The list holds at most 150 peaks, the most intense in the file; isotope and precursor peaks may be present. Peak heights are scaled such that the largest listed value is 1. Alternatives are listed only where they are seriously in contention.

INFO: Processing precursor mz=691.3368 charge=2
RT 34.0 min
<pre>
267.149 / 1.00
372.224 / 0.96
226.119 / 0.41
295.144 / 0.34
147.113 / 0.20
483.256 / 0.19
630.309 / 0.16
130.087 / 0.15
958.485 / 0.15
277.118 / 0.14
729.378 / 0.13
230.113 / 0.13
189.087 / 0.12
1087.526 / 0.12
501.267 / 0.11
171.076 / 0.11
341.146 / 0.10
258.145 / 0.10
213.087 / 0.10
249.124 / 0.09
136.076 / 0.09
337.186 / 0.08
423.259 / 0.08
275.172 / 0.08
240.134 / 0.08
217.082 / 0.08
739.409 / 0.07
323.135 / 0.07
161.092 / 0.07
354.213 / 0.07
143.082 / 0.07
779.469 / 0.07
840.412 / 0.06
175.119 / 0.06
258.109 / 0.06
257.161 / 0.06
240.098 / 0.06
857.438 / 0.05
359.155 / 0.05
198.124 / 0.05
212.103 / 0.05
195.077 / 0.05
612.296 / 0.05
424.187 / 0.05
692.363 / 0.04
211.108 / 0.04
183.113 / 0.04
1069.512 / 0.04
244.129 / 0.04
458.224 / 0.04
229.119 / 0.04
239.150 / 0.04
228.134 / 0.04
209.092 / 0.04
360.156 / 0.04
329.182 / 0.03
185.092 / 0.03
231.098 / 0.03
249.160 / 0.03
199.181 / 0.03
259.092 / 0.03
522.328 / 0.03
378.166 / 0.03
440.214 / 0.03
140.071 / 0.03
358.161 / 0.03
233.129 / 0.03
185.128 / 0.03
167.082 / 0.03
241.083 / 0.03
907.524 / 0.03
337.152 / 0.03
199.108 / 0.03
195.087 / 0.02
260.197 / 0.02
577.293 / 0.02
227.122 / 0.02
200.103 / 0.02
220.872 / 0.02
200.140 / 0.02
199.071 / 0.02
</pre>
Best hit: FFETQVEEPQK
Match confidence: 99%
PTMs: none
Elemental formula: C63H92N14O21
Theoretical neutral mass: 1380.6561 Da
Mass error: +2.1 ppm
Share of listed intensity explained: 75%
Bonds covered: 9 of 10
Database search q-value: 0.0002
From protein: Fetuin B (FETUB, F6RRV1)
Protein's organism: Equus caballus
Neutral mass: 1380.659 Da
Explained peaks: 130.087 y1-NH3+, 147.113 y1+, 198.124 int(PQ-CO), 200.140 int(QV-CO), 211.108 int(VE-H2O), 212.103 int(TQ-H2O), 213.087 int(ET-H2O), 226.119 int(PQ), 227.122 int(PQ) isotope, 228.134 int(QV), 229.119 int(VE), 230.113 int(TQ), 231.098 int(ET), 241.083 int(EE-H2O), 249.124 int(FE-CO), 257.161 y2-H2O+, 258.145 y2-NH3+, 259.092 int(EE), 267.149 a2+, 275.172 y2+, 277.118 int(FE), 295.144 b2+, 329.182 int(TQV), 341.146 int(ETQ-H2O), 354.213 y3-H2O+, 358.161 int(VEE), 359.155 int(ETQ), 360.156 int(FET-H2O), 372.224 y3+, 378.166 int(FET), 424.187 b3+, 458.224 int(ETQV), 483.256 y4-H2O+, 501.267 y4+, 612.296 y5-H2O+, 630.309 y5+, 729.378 y6+, 840.412 y7-NH3+, 857.438 y7+, 958.485 y8+, 1069.512 y9-H2O+, 1087.526 y9+

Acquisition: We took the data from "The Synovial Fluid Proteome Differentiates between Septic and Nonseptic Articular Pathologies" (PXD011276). Derived from Equus caballus. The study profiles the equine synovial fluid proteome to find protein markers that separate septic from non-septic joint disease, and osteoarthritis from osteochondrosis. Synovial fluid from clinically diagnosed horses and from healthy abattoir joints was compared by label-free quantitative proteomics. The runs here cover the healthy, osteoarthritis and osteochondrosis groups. The peptides result from digestion with trypsin. The mass spectrometer used for acquisition was Q Exactive.